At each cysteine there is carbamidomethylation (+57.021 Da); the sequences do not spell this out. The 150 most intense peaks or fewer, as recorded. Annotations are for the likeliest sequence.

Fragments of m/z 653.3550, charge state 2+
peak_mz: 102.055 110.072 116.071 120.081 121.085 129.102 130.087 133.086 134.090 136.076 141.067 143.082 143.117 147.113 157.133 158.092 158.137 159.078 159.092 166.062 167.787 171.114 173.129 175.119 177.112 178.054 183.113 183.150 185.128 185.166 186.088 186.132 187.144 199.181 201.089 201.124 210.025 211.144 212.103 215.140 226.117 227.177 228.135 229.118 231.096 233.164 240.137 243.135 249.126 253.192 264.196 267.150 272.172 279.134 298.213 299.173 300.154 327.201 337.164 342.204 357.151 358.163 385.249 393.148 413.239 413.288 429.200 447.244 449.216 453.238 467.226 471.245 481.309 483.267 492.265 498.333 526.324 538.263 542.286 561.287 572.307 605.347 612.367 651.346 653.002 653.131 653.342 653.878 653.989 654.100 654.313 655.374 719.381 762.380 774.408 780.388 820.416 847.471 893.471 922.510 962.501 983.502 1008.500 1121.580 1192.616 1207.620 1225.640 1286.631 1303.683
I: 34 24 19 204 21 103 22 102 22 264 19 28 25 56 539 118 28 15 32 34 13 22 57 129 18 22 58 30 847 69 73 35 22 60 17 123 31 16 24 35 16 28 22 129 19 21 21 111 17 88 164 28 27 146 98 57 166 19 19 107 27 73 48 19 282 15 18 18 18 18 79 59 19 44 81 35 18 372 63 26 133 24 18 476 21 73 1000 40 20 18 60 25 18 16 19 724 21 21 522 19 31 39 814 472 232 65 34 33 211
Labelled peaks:
y_1 +R: 175.12
y_3 +T[Formyl]Y: 467.23
y_4 +A: 538.26
y_5 +I: 651.35
y_6 +E: 780.39
y_7 +L: 893.47
y_7^2: 447.24
y_8 +D: 1008.50
y_9 +L: 1121.58
y_10 +A: 1192.62
b_2 +LA: 185.13
b_3 +L: 298.21
b_4 +D: 413.24
b_5 +L: 526.32
b_6 +E: 655.37
y_1-17: 158.09
y_3-18: 449.22
y_6-18: 762.38
a_2: 157.13
internal AT[Formyl]: 201.09
internal LD-28: 201.12
internal LE-28: 215.14
internal LD: 229.12
internal LE: 243.14
internal ALD: 300.15
internal LDL: 342.20
internal DLE: 358.16
internal LDLE: 471.25
E immonium: 102.06
Y immonium: 136.08
a_2 M+1: 158.14
b_2 M+1: 186.13
Peptide call: LALDLEIAT[Formyl]YR
Probability correct: 0.75
Runners-up: LALDIEIAT[Formyl]YR - 0.10

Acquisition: Sample origin: Arabidopsis thaliana. The sample: strain: Col-0; material: root; treatment: biotin 150 µM, 1 h; extract: streptavidin pull-down of biotinylated proteins. Digestion enzyme: trypsin. Measured on Q Exactive HF. The software merged each recognised isotope cluster into one peak at charge 1.